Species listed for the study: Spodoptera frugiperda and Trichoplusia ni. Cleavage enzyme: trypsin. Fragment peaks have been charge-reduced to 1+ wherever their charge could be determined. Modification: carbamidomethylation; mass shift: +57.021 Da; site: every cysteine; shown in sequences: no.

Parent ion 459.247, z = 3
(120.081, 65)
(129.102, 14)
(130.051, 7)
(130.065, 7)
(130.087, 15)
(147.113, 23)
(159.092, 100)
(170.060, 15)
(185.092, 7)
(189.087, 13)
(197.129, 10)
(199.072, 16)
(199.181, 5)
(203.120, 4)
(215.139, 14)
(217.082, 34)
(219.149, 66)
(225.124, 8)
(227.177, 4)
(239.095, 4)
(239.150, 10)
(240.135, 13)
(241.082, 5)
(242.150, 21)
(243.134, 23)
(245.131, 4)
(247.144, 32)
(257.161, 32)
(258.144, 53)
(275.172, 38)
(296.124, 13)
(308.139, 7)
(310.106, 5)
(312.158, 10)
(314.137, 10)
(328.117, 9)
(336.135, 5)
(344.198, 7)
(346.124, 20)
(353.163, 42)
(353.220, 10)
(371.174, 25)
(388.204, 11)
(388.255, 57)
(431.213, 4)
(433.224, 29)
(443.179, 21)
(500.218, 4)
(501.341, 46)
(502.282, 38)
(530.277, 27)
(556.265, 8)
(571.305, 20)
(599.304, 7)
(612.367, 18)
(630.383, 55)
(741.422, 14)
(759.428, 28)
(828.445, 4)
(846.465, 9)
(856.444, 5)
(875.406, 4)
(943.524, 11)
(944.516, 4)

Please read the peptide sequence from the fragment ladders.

The precursor at m/z 459.247, charge 3+, has a neutral mass of 1374.719 Da.

The y series goes from the C-terminus, and its starting value is water plus a proton (19.018):
y1 147.113: +128.095 = K
y2 275.172: +128.059 = Q
y3 388.255: +113.083 = L/I
y4 501.341: +113.086 = L/I
y5 630.383: +129.042 = E
y6 759.428: +129.045 = E
y7 846.465: +87.037 = S
Remaining mass between the last y ion and MH+: 529.26 = residues left unassigned

b ions, from the N-terminus, starting at a proton (1.007):
b2 247.144: +246.137 = a gap, perhaps F + V
b3 433.224: +186.080 = W
b4 530.277: +97.053 = P

From these steps alone: [246.137]WPSEELLQK. L = Leu or Ile.

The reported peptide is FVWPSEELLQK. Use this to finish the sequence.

246.137 Da is FV, whose residues add up to 246.137.
Peptide mass: 1374.718 Da (calculated).

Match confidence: confident, 99%
Peak identities:
mz,ion
147.113,y1
275.172,y2
388.255,y3
501.341,y4
630.383,y5
759.428,y6
846.465,y7
247.144,b2
433.224,b3
530.277,b4
129.102,y1-H2O
130.087,y1-NH3
257.161,y2-H2O
258.144,y2-NH3
612.367,y5-H2O
741.422,y6-H2O
828.445,y7-H2O
599.304,b5-H2O
219.149,a2
502.282,a4
185.092,PS internal
189.087,SE-CO internal
199.072,SE-H2O internal
199.181,LL-CO internal
215.139,EL-CO internal
217.082,SE internal
225.124,EL-H2O internal
227.177,LL internal
242.150,LQ internal
243.134,EL internal
296.124,PSE-H2O internal
314.137,PSE internal
328.117,SEE-H2O internal
346.124,SEE internal
353.163,WPS-H2O internal
371.174,WPS internal
443.179,PSEE internal
500.218,WPSE internal
556.265,PSEEL internal
120.081,imm F
159.092,imm W